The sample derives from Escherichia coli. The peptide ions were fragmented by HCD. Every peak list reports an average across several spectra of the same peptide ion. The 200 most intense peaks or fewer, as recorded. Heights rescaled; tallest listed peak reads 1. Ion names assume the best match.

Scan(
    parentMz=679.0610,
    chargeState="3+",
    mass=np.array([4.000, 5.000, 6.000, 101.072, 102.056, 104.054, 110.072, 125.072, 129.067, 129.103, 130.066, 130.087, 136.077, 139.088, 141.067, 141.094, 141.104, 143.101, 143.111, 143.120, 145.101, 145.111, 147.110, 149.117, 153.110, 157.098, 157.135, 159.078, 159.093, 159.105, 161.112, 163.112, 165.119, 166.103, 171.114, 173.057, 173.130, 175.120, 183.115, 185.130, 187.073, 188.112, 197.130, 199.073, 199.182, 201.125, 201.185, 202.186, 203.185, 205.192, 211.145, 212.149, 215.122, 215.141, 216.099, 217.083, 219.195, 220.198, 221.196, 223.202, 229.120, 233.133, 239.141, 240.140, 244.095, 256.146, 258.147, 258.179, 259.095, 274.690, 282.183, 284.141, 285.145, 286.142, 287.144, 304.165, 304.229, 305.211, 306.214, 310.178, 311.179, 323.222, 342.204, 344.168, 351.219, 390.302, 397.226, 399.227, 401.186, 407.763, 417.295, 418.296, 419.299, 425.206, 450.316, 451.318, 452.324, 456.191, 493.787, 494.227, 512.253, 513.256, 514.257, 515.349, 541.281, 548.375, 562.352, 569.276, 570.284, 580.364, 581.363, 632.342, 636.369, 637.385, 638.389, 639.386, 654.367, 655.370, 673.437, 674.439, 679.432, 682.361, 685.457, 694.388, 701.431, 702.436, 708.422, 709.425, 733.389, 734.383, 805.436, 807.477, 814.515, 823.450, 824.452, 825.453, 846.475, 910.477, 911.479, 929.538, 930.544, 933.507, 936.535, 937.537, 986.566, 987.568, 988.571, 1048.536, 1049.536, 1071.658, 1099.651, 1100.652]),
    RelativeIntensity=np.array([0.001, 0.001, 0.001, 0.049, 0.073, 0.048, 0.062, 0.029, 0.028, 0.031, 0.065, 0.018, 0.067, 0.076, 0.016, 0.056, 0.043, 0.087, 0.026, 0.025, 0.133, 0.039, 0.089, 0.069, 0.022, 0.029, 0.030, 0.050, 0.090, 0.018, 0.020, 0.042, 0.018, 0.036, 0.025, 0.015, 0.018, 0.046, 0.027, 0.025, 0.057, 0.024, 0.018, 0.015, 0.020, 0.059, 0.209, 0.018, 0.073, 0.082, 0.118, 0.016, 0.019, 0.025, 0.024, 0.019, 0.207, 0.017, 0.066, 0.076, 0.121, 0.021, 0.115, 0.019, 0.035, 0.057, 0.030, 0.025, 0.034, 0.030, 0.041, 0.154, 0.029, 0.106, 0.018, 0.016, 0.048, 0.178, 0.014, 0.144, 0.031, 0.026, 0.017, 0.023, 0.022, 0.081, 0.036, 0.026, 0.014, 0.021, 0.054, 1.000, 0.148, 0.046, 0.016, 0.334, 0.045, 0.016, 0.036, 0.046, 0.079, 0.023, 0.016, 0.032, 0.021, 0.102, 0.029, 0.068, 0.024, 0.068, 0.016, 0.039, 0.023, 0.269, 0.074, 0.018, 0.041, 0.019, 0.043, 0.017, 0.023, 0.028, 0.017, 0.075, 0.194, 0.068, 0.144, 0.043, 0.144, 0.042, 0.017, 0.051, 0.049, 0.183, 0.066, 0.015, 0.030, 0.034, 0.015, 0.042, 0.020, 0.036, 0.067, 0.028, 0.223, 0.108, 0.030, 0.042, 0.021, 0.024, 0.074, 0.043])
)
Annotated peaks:
451.318	y1
580.364	y2
637.385	y3
708.422	y4
823.450	y5
936.535	y6
418.296	b1
515.349	b2
701.431	b3
814.515	b4
929.538	b5
986.566	b6
1099.651	b7
562.352	y2-H2O
805.436	y5-H2O
390.302	a1
673.437	a3
1071.658	a7
244.095	DAG internal
286.142	IDG internal
342.204	LLD internal
397.226	PWI internal
399.227	IDGL internal
512.253	PWID internal
569.276	PWIDG internal
682.361	PWIDGL internal
102.056	imm(E)
159.093	imm(W)
305.211	cleaved tag
287.144	IDG internal+i
306.214	cleaved tag+i
419.299	b1+i
452.324	y1+i
513.256	PWID internal+i
514.257	PWID internal+2i
570.284	PWIDG internal+i
581.363	y2+i
638.389	y3+i
639.386	y3+2i
674.439	a3+i
702.436	b3+i
709.425	y4+i
824.452	y5+i
825.453	y5+2i
930.544	b5+i
937.537	y6+i
987.568	b6+i
988.571	b6+2i
1100.652	b7+i
Call: (itraq8)-LPWIDGLLDAGEK(itraq8)
Match probability: 0.99
PTMs: an iTRAQ 8-plex tag on the N-terminus and an iTRAQ 8-plex tag on K13; Molecular formula: C80[13C]14H151N21[15N]2O26; Explained intensity: 49%; Bonds covered: 12 of 12; Source protein: Fructose-bisphosphate aldolase class 2 (fbaA, P0AB71); Protein positions: 117-129; Species: Escherichia coli; Order taken from the database: none